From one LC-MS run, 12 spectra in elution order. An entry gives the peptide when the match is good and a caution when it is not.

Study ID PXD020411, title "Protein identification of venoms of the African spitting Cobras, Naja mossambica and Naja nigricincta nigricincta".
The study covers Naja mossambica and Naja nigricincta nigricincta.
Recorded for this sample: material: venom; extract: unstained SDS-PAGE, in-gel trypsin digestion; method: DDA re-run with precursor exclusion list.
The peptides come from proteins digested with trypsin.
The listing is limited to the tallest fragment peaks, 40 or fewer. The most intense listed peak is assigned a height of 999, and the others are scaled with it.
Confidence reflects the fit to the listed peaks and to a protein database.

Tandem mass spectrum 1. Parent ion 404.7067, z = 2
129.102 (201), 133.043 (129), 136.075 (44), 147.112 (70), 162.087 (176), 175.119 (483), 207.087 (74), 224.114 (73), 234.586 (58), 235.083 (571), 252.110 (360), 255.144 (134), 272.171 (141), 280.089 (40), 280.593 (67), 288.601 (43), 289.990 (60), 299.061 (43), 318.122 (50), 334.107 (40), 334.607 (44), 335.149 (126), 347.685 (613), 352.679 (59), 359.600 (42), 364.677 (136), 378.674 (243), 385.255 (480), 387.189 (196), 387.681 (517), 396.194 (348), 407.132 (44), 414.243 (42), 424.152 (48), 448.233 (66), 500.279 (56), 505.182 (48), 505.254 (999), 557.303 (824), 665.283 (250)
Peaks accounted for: 175.119 y1+ | 224.114 a2+ | 235.083 b2-NH3+ | 252.110 b2+ | 255.144 y2-NH3+ | 272.171 y2+ | 347.685 y6++ | 385.255 y3+ | 396.194 p-NH3++ | 407.132 b4-NH3+ | 424.152 b4+ | 500.279 y4+ | 557.303 y5+
Putative peptide: NHGDLPR (almost certain, 99%)
Modifications: none; Elemental formula: C33H53N13O11; Cleavages seen: 6 of 6; Neutral mass: 807.399 Da; Termini: one end was not made by the enzyme

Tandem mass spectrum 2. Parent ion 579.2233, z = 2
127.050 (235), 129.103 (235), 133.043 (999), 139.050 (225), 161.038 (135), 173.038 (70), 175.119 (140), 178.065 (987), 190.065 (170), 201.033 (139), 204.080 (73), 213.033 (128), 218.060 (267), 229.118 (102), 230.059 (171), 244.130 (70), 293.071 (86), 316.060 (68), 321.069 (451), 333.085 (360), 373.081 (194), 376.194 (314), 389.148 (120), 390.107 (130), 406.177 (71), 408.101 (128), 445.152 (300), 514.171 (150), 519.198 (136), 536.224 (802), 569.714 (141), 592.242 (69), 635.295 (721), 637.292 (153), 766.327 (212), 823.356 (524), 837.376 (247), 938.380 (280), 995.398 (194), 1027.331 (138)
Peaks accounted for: 133.043 a1+ | 175.119 y1+ | 190.065 a2+ | 218.060 b2+ | 333.085 b3+ | 376.194 y3+ | 390.107 b4+ | 519.198 y4-NH3+ | 536.224 y4+ | 569.714 p-NH3++ | 635.295 y5+ | 766.327 y6+ | 823.356 y7+ | 938.380 y8+ | 995.398 y9+
Putative peptide: C[Carbamidomethyl]GDGMVC[Carbamidomethyl]SNR isolated at M+2 (almost certain, 99%)
Modifications: carbamidomethylation on C1 and carbamidomethylation on C7; Elemental formula: C41H70N16O17S3; Cleavages seen: 8 of 9; Neutral mass: 1156.432 Da (M+2 peak)

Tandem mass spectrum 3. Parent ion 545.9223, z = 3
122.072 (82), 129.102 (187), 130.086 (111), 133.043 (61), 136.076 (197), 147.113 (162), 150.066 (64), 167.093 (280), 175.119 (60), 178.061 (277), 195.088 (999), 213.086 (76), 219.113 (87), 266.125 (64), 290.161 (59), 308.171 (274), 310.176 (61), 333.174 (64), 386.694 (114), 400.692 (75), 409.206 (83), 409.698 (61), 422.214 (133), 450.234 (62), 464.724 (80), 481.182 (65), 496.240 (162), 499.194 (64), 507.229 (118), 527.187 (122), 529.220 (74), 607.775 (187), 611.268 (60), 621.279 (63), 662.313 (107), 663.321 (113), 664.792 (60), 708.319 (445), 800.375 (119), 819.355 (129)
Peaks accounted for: 129.102 y1-H2O+ | 130.086 y1-NH3+ | 136.076 Y immonium | 147.113 y1+ | 167.093 a2+ | 195.088 b2+ | 213.086 int. PN[Deamidated] | 266.125 int. HQ | 290.161 b3-H2O+ | 308.171 b3+ | 422.214 b4+ | 450.234 y4-H2O+ | 607.775 y11++ | 662.313 y6-H2O+ | 664.792 y12++
Putative peptide: GHLNPN[Deamidated]GHQPDYSAK (more likely than not, 75%) or GHLNPNGHQ[Deamidated]PDYSAK (less likely, 5%)
Positional isomers that this scan does not fully resolve.
Neutral mass: 1634.745 Da

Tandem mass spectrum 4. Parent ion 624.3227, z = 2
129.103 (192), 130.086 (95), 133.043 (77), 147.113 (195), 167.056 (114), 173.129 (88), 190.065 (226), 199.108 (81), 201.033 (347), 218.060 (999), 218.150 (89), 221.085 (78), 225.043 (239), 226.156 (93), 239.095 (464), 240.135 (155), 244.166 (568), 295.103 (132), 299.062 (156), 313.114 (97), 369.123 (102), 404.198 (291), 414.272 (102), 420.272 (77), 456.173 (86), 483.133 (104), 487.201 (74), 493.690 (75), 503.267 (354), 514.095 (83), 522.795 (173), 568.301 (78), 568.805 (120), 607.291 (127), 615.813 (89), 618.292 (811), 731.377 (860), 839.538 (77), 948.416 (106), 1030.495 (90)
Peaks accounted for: 129.103 y1-H2O+ | 130.086 y1-NH3+ | 147.113 y1+ | 199.108 a2+ | 218.150 y2+ | 615.813 p-NH3++ | 1030.495 b8+
Putative peptide: PEQDRYLQAK (about even, 40%)
Neutral mass: 1246.631 Da

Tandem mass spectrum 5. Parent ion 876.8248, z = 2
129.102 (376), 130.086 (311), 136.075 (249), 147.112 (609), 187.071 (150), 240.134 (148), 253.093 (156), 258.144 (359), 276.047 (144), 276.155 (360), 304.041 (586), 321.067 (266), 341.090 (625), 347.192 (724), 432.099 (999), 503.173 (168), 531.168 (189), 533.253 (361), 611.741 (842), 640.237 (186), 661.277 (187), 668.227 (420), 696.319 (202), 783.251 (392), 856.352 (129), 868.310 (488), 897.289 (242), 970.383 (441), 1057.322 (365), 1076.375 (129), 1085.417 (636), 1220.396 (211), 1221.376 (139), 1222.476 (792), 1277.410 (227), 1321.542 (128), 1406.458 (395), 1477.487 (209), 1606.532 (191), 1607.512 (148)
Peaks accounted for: 129.102 y1-H2O+ | 130.086 y1-NH3+ | 136.075 Y immonium | 147.112 y1+ | 187.071 int. GE | 253.093 int. HD | 258.144 y2-H2O+ | 276.047 a2+ | 276.155 y2+ | 304.041 b2+ | 347.192 y3+ | 432.099 b3+ | 503.173 a4+ | 531.168 b4+ | 533.253 y5+ | 611.741 y10++ | 661.277 y11++ | 668.227 b5+ | 696.319 y6+ | 783.251 b6+ | 856.352 y7+ | 868.310 p-NH3++ | 897.289 b7+ | 970.383 y8+ | 1057.322 b8+ | 1085.417 y9+ | 1220.396 b9+ | 1222.476 y10+ | 1277.410 b10+ | 1321.542 y11+ | 1406.458 b11+ | 1477.487 b12+ | 1606.532 b13+
Putative peptide: C[Pyro-carbamidomethyl]C[Carbamidomethyl]QVHDNC[Carbamidomethyl]YGEAEK (highly likely, 90%)
Modifications: cyclised carbamidomethylation on C1, carbamidomethylation on C2 and carbamidomethylation on C8; Cleavages seen: 12 of 13; Neutral mass: 1751.635 Da

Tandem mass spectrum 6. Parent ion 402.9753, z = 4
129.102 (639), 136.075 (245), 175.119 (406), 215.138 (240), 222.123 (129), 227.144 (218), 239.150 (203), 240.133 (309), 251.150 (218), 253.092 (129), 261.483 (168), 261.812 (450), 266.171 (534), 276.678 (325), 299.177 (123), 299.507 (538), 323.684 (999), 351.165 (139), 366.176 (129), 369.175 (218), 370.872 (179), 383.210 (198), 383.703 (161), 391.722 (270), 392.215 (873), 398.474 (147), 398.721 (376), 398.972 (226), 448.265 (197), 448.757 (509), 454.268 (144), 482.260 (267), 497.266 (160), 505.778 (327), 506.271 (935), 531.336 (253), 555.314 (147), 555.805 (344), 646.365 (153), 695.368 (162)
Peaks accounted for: 175.119 y1+ | 239.150 b2-H2O+ | 240.133 b2-NH3+ | 251.150 int. LH | 253.092 int. HN[Deamidated] | 261.812 y6+++ | 266.171 y4++ | 299.507 y7+++ | 323.684 y5++ | 366.176 int. DLH | 369.175 b3-NH3+ | 370.872 y9+++ | 383.210 y6-H2O++ | 383.703 y6-NH3++ | 392.215 y6++ | 398.474 p-H2O++++ | 398.721 p-NH3++++ | 398.972 p-NH3++++ isotope | 448.757 y7++ | 497.266 y8-H2O++ | 506.271 y8++ | 531.336 y4+ | 555.805 y9++ | 646.365 y5+ | 695.368 b6-H2O+
Putative peptide: QKEIVDLHN[Deamidated]SLRR (almost certain, 99%)
Modifications: deamidation on N9; Elemental formula: C68H117N23O22; Cleavages seen: 7 of 12; Neutral mass: 1607.872 Da

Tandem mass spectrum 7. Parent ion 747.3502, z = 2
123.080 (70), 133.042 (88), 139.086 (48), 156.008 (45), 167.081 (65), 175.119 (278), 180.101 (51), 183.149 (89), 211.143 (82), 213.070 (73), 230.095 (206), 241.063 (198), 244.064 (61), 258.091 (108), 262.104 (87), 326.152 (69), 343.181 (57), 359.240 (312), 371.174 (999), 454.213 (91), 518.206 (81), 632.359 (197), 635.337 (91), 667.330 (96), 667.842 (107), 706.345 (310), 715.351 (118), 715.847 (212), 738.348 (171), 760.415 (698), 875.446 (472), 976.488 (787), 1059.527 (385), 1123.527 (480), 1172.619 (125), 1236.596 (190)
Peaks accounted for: 133.042 a1+ | 175.119 y1+ | 183.149 int. PI-CO | 211.143 int. PI | 230.095 a2+ | 258.091 b2+ | 343.181 a3+ | 359.240 y3+ | 371.174 b3+ | 454.213 b4-CH4SO+ | 518.206 b4+ | 632.359 y5+ | 635.337 y11-CH4SO++ | 667.330 y11++ | 715.351 p-CH4SO++ | 738.348 p-H2O++ | 760.415 y6+ | 875.446 y7+ | 976.488 y8+ | 1059.527 y9-CH4SO+ | 1123.527 y9+ | 1236.596 y10+
Putative peptide: C[Carbamidomethyl]PIM[Oxidation]TN[Deamidated]QC[Carbamidomethyl]IALR (almost certain, 98%)
Modifications: carbamidomethylation on C1, oxidation on M4, deamidation on N6 and carbamidomethylation on C8; Elemental formula: C60H104N18O20S3; Cleavages seen: 9 of 11; Neutral mass: 1492.686 Da

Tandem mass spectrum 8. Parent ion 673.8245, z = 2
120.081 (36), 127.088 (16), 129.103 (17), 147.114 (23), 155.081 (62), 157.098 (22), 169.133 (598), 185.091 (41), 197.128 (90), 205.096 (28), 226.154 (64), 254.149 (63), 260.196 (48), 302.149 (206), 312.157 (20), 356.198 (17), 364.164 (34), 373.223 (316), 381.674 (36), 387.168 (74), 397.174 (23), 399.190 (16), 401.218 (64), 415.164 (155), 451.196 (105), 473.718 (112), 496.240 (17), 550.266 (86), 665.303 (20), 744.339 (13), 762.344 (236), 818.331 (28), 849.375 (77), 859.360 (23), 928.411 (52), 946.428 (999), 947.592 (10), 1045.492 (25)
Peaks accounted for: 120.081 F immonium | 127.088 int. GP-CO | 129.103 y1-H2O+ | 147.114 y1+ | 155.081 int. GP | 157.098 int. PS-CO | 169.133 int. PV-CO | 185.091 int. PS | 197.128 int. PV | 205.096 b2+ | 254.149 int. GPV | 302.149 b3+ | 312.157 int. PDV | 364.164 y3+ | 373.223 a4+ | 381.674 y7++ | 397.174 int. PSPD | 401.218 b4+ | 451.196 y4+ | 473.718 y9++ | 496.240 int. PSPDV | 550.266 y5+ | 744.339 y7-H2O+ | 762.344 y7+ | 849.375 y8+ | 928.411 y9-H2O+ | 946.428 y9+ | 1045.492 y10+
Putative peptide: FGPVPSPDVSGC[Carbamidomethyl]K (almost certain, 99%)
Modifications: carbamidomethylation on C12; Elemental formula: C59H91N15O19S; Cleavages seen: 9 of 12; Source protein: Ectonucleotide pyrophosphatase/phosphodiesterase 3 (ENPP3, A0A8C6V7L7); Neutral mass: 1345.634 Da; Termini: one end was not made by the enzyme

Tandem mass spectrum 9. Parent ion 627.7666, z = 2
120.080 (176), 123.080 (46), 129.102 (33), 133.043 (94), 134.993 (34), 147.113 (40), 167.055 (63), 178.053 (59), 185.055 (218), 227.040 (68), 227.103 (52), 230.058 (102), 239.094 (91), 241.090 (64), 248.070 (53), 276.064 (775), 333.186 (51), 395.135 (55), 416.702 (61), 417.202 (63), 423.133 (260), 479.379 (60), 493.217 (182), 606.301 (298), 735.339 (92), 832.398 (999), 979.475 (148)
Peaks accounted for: 120.080 F immonium | 133.043 a1+ | 227.103 int. PE | 248.070 a2+ | 276.064 b2+ | 333.186 y3+ | 395.135 a3+ | 416.702 y7++ | 417.202 y7++ isotope | 423.133 b3+ | 493.217 y4+ | 606.301 y5+ | 735.339 y6+ | 832.398 y7+ | 979.475 y8+
Putative peptide: C[Carbamidomethyl]DFPELC[Carbamidomethyl]TGR (almost certain, 99%)
Modifications: carbamidomethylation on C1 and carbamidomethylation on C7; Elemental formula: C51H79N15O18S2; Cleavages seen: 6 of 9; Source protein: Snake venom metalloproteinase-disintegrin-like mocarhagin (Q10749); Neutral mass: 1253.519 Da; Termini: one end was not made by the enzyme

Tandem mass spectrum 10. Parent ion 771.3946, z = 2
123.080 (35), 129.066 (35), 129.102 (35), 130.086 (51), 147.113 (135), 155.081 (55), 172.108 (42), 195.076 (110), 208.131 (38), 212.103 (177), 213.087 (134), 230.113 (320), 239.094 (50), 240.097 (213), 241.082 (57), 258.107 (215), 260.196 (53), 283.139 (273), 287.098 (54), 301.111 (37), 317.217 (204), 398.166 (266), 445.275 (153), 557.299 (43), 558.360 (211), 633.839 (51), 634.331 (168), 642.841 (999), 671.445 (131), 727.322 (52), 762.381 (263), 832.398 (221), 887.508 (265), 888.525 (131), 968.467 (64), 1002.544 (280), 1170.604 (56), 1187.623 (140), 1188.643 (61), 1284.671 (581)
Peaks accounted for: 129.102 y1-H2O+ | 130.086 y1-NH3+ | 147.113 y1+ | 155.081 int. PG | 230.113 a2+ | 240.097 b2-H2O+ | 241.082 b2-NH3+ | 258.107 b2+ | 260.196 y2+ | 283.139 int. PGQ | 301.111 int. GQN[Deamidated] | 317.217 y3+ | 398.166 int. PGQN[Deamidated] | 445.275 y4+ | 558.360 y5+ | 633.839 y12-H2O++ | 634.331 y12-NH3++ | 642.841 y12++ | 671.445 y6+ | 762.381 p-H2O++ | 887.508 y8+ | 1002.544 y9+ | 1170.604 y11-NH3+ | 1187.623 y11+ | 1284.671 y12+
Putative peptide: QEPGQN[Deamidated]SEILQGIK (almost certain, 99%)
Modifications: deamidation on N6; Elemental formula: C65H108N18O25; Cleavages seen: 10 of 13; Source protein: Glutathione peroxidase (A0A8C6XYH4); Neutral mass: 1540.775 Da

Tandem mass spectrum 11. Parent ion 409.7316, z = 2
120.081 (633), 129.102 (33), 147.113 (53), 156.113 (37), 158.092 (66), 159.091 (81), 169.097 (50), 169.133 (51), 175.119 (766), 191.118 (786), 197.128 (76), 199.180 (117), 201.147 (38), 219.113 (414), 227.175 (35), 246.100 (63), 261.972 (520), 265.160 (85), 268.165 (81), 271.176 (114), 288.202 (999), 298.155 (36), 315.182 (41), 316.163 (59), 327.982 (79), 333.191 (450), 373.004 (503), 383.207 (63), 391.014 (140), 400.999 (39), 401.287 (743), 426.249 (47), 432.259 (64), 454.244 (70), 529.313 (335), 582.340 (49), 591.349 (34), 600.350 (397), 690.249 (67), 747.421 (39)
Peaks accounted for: 120.081 F immonium | 129.102 y1-H2O+ | 147.113 y1+ | 159.091 W immonium | 169.097 int. AP | 169.133 int. PV-CO | 191.118 a2+ | 197.128 int. PV | 219.113 b2+ | 265.160 y4++ | 268.165 int. APV | 315.182 y2-H2O+ | 316.163 y2-NH3+ | 333.191 y2+ | 383.207 int. PVW | 432.259 y3+ | 454.244 int. APVW | 529.313 y4+ | 600.350 y5+ | 747.421 y6+
Putative peptide: AFAPVWK (almost certain, 99%)
Modifications: none; Elemental formula: C42H59N9O8; Cleavages seen: 6 of 6; Source protein: Sulfhydryl oxidase (QSOX1, A0A8C6Y4V2); Neutral mass: 817.449 Da

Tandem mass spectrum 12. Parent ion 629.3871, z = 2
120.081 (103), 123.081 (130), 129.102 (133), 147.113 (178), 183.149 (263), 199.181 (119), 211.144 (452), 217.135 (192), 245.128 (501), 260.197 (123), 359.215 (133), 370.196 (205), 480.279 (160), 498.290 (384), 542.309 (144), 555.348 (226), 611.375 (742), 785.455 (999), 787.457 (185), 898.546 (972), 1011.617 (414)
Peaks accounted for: 120.081 F immonium | 129.102 y1-H2O+ | 147.113 y1+ | 183.149 int. PI-CO | 211.144 int. PI | 217.135 a2+ | 245.128 b2+ | 498.290 b9-NH3++ | 785.455 y7+ | 898.546 y8+ | 1011.617 y9+
Putative peptide: FPILSANIRPK isolated at M+2 (more likely than not, 65%)
Neutral mass: 1256.760 Da (M+2 peak)